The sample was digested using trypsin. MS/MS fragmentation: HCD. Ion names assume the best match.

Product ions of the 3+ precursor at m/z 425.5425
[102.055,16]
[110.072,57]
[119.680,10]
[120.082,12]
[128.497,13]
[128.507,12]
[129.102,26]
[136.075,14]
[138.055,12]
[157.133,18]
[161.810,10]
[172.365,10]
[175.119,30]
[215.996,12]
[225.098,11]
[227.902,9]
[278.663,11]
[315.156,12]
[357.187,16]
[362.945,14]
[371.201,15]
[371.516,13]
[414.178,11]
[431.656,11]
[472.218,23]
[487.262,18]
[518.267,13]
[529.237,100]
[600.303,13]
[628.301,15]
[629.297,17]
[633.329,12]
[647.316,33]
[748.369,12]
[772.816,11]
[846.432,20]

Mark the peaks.
371.201 y3 | 518.267 y4 | 647.316 y5 | 357.187 b3 | 472.218 b4 | 529.237 b5 | 628.301 b6 | 129.102 y1-H2O | 629.297 y5-H2O | 315.156 y5-H2O++ | 225.098 int(HS) | 414.178 int(EFH) | 102.055 imm(E) | 110.072 imm(H) | 120.082 imm(F)

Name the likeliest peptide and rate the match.
RAEDGVEFHSK (confidence 0.99)

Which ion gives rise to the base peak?
m/z 529.237 represents b5, namely the first 5 residues (RAEDG), charge 1+.